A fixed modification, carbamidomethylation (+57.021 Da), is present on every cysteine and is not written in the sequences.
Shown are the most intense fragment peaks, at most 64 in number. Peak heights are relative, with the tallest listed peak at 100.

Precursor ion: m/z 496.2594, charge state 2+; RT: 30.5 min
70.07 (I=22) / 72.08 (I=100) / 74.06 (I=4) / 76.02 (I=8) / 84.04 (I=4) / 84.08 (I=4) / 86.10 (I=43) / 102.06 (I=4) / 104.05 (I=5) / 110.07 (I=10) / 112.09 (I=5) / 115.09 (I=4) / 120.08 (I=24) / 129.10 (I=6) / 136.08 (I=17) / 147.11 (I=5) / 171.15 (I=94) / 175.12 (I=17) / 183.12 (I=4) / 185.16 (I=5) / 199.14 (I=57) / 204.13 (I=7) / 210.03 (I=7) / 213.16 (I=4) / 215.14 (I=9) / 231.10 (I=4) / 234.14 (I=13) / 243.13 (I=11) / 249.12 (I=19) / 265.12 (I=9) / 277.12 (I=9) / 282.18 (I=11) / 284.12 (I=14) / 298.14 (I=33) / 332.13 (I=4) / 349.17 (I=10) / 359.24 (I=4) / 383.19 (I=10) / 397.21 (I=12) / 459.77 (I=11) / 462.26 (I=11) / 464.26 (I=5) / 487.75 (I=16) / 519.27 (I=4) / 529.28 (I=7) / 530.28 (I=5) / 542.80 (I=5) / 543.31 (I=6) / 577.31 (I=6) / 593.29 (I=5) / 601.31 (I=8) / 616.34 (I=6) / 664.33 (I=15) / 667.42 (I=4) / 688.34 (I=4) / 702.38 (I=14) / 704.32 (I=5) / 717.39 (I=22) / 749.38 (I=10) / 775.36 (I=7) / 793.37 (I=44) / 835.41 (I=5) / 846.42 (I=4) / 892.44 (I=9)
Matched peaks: 147.11: y1, 234.14: y2, 349.17: y3, 462.26: y4, 593.29: y5, 664.33: y6, 793.37: y7, 892.44: y8, 199.14: b2, 129.10: y1-H2O, 775.36: y7-H2O, 171.15: a2, 487.75: p-NH3²⁺, 332.13: EAM internal, 72.08: immonium V, 84.04: immonium E-H2O, 84.08: immonium K-NH3, 86.10: immonium L/I, 102.06: immonium E, 104.05: immonium M
Best match: VVEAMIDSK, almost certain
Mods: none
Monoisotopic mass: 990.5056 Da
Error: -1.3 ppm
Share of listed intensity explained: 52%
Bonds covered: 8 of 8
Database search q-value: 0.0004
Protein's organism: Synechocystis sp.
Specificity: one end was not made by the enzyme
Order taken from the database: none

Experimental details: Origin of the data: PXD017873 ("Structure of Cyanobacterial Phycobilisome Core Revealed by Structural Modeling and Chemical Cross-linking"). Material from Synechocystis sp. PCC 6803 substr. GT-S was analysed. Conditions of this sample: treatment: BS3 chemical cross-linking. For digestion, trypsin was used. MS used: Q Exactive HF.